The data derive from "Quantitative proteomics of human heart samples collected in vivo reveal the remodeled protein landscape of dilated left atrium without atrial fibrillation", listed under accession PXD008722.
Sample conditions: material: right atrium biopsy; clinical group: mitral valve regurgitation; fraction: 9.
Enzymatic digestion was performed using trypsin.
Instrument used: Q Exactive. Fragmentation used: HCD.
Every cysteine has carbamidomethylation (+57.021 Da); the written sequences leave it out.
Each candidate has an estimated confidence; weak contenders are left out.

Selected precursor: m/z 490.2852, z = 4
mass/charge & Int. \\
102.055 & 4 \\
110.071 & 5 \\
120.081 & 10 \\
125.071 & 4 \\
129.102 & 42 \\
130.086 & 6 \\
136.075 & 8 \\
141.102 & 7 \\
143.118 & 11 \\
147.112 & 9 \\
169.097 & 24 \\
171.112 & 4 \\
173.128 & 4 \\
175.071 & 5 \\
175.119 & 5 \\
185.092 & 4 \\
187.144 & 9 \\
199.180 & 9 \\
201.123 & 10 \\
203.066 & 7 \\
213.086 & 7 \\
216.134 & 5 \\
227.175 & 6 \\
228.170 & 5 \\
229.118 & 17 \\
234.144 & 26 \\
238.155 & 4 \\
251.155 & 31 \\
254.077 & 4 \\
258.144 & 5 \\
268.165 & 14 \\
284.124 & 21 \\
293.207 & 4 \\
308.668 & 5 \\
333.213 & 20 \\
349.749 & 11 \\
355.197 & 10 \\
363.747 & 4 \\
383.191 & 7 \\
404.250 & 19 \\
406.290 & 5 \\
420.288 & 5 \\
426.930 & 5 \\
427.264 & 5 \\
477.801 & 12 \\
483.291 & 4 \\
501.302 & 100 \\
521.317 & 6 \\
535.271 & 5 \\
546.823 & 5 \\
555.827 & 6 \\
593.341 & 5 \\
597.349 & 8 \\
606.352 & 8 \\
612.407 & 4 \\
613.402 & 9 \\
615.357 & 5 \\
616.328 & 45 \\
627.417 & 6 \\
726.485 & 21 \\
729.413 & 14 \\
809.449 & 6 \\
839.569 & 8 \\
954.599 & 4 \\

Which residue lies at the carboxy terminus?
Lysine, K.

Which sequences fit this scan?
VKKGSLLIDSSTIDPAVSK
Match probability: 0.99

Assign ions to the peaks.
501.30 y(5) | 616.33 y(6) | 129.10 y(1)-H2O | 251.16 y(5)++ | 234.14 y(2) | 169.10 internal-PA | 726.49 b(7) | 284.12 internal-DPA | 333.21 y(3) | 404.25 y(4) | 229.12 internal-ID | 268.17 internal-PAV | 729.41 y(7) | 477.80 b(9)++ | 143.12 internal-AV-CO | 201.12 internal-SL | 355.20 internal-PAVS | 199.18 internal-LL-CO | 147.11 y(1) | 613.40 b(6) | 839.57 b(8) | 606.35 b(12)-H2O++ | 141.10 internal-PA-CO | 383.19 internal-DPAV | 213.09 internal-DP | 203.07 internal-DS | 521.32 b(10)++ | 555.83 b(11)-H2O++ | 227.18 internal-LL | 130.09 y(1)-NH3 | 258.14 internal-GSL | 615.36 b(12)++ | 216.13 y(2)-H2O | 175.07 internal-SS | 420.29 b(8)++ | 228.17 b(2) | 308.67 y(6)++ | 483.29 b(5)-NH3 | 954.60 b(9) | 185.09 internal-DP-CO | 171.11 internal-AV | 363.75 b(7)++ | 173.13 internal-SL-CO